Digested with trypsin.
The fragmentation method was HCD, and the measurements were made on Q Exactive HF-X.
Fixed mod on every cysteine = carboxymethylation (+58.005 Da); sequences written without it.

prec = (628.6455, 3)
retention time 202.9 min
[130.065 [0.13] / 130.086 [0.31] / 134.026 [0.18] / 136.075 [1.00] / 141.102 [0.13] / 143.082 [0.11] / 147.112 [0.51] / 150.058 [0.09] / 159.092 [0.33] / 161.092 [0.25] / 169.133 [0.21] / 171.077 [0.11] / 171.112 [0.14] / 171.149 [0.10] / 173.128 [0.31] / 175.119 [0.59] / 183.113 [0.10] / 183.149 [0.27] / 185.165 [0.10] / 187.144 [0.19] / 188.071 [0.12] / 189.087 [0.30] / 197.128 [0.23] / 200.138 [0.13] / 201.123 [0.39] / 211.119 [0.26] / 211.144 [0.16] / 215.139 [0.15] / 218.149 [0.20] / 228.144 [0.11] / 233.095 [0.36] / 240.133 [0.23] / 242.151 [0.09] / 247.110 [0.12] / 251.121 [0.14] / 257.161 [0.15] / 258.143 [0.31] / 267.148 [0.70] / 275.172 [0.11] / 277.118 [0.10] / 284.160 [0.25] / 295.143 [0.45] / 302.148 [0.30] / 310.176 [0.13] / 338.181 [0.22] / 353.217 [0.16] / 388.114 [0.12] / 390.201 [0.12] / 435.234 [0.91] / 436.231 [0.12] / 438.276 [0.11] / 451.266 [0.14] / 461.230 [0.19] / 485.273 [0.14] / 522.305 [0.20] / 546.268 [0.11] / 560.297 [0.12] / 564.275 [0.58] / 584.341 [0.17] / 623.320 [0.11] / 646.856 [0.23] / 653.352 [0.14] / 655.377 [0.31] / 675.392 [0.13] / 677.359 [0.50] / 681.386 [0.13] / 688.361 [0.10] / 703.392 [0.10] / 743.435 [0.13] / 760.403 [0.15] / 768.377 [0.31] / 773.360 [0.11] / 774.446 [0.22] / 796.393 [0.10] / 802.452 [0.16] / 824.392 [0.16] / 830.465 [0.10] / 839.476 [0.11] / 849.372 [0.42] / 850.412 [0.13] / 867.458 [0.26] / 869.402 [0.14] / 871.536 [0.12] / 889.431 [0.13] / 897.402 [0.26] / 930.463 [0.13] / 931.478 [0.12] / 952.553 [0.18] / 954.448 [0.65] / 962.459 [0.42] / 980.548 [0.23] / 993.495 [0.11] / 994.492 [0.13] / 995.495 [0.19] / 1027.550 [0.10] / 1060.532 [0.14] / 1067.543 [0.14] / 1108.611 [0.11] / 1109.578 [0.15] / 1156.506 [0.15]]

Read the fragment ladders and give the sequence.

The precursor's neutral mass is 1882.915 Da, given m/z 628.6455 and charge 3+.

Beginning at water plus a proton (19.018), read the y ions from the C-terminus:
y1 175.119: +156.101 = R
y2 338.181: +163.062 = Y
y3 435.234: +97.053 = P
y4 564.275: +129.041 = E
y5 677.359: +113.084 = L/I
y6 824.392: +147.033 = M(+15.99)
Spacing between the final y ion and MH+: 1059.53 = an unresolved gap

The b ladder begins at 1.007 (a proton) and is read from the N-terminus:
b2 258.143: +257.136 = maybe A + W, or E + K, or R + T; order not shown
b4 485.273: +227.130 = maybe A + R, or L/I + N, or Q + V; order not shown
b5 584.341: +99.068 = V
b6 655.377: +71.036 = A
b7 802.452: +147.075 = F
b8 931.478: +129.026 = E
b9 1060.532: +129.054 = E

These singly charged ions give only part of the sequence: [257.136][227.130]VAFEEM(+15.99)LEPYR. Each L may be isoleucine.

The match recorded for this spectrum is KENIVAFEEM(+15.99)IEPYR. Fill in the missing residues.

257.136 Da is KE, whose residues add up to 257.138.
227.130 Da is NI, whose residues add up to 227.127.
The whole peptide comes to 1882.914 Da, against 1882.915 measured.

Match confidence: high
Matched peaks: 175.12 is y1 | 338.18 is y2 | 435.23 is y3 | 564.28 is y4 | 677.36 is y5 | 824.39 is y6 | 258.14 is b2 | 485.27 is b4 | 584.34 is b5 | 655.38 is b6 | 802.45 is b7 | 931.48 is b8 | 1060.53 is b9 | 546.27 is y4-H2O | 869.40 is y14-H2O++ | 240.13 is b2-H2O | 284.16 is b5-NH3++ | 774.45 is a7 | 136.08 is Imm-Y